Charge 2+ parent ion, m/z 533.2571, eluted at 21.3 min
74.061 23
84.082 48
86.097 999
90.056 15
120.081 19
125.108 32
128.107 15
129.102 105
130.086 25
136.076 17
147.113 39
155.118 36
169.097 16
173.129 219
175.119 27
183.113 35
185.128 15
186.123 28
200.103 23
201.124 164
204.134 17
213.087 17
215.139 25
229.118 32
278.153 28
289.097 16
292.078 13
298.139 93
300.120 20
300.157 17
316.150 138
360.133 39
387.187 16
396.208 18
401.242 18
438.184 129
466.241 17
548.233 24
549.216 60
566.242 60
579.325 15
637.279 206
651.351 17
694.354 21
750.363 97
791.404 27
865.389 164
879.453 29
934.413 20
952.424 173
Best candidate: LSDLAQC(+57.02)MK (prob. 99%)
PTMs: carbamidomethylation on C7
Monoisotopic mass: 1064.4995 Da
Matched intensity: 86%
Bonds covered: 8 of 8
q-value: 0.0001
From protein: OmpA family protein (MXAN_5152, Q1D218)
Position in protein: 165-173
Taxon: Myxococcus xanthus
Measured neutral mass: 1064.500 Da
Annotated peaks: Imm-L/I = 86.097, a2 = 173.129, y5 = 637.279, y8 = 952.424, b2 = 201.124, y7 = 865.389, b3 = 316.150, y3 = 438.184, y1-H2O = 129.102, y6 = 750.363, b3-H2O = 298.139, y4-NH3 = 549.216, y4 = 566.242, Imm-K-NH3 = 84.082, y1 = 147.113, internal-AQC(+57.02) = 360.133, b2-H2O = 183.113, internal-DL = 229.118, y2 = 278.153, y1-NH3 = 130.086, y4-H2O = 548.233, internal-AQ = 200.103, y8-H2O = 934.413, internal-DLA = 300.157, internal-SDLA = 387.187, internal-QC(+57.02) = 289.097, internal-LA = 185.128, internal-C(+57.02)M = 292.078

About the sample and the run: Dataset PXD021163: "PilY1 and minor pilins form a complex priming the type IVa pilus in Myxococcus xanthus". Sample source (organism): Myxococcus xanthus DK 1622. Sample conditions: strain: DK1622 derivative. enzyme=trypsin. Spectra were acquired on Q Exactive.